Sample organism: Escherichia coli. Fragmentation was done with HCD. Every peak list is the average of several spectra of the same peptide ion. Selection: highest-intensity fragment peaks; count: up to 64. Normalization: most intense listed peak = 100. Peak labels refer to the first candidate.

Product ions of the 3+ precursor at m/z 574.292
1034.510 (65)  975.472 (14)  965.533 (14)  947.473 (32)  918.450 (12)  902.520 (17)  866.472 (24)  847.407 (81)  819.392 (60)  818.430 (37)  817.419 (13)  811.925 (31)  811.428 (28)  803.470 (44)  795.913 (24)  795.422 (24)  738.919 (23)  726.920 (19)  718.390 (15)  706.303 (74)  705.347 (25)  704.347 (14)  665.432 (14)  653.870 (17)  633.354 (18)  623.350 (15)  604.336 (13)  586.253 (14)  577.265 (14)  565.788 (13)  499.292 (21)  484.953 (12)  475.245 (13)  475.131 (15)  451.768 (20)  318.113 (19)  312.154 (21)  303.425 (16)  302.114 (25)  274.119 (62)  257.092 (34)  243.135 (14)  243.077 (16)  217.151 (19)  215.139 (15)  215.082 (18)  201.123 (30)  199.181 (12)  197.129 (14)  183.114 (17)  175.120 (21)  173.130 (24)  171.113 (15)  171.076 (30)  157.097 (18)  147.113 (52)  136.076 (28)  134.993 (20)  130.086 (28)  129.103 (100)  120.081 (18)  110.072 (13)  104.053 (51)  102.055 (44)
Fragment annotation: 147.113: y1 +K | 475.245: y8++ | 795.422: y14++ | 318.113: b3 +MGE | 129.103: y1-H2O | 130.086: y1-NH3 | 102.055: immonium E | 104.053: immonium M | 795.913: y14++ isotope
Sequences that fit: {"MGEIIIDAKC[Carbamidomethyl]ETNVK": "fairly high, 90%"}
PTMs: carbamidomethylation on C10; Molecular formula: C72H125N19O25S2; Calculated mass: 1719.8535 Da; Matched intensity: 21%; Bond coverage: 4 of 14; Source protein: Alkyl hydroperoxide reductase subunit F (ahpF, P35340); Position in protein: 467-481; Organism: Escherichia coli; Order taken from the database: G2-E3, I4-D7, A8-V14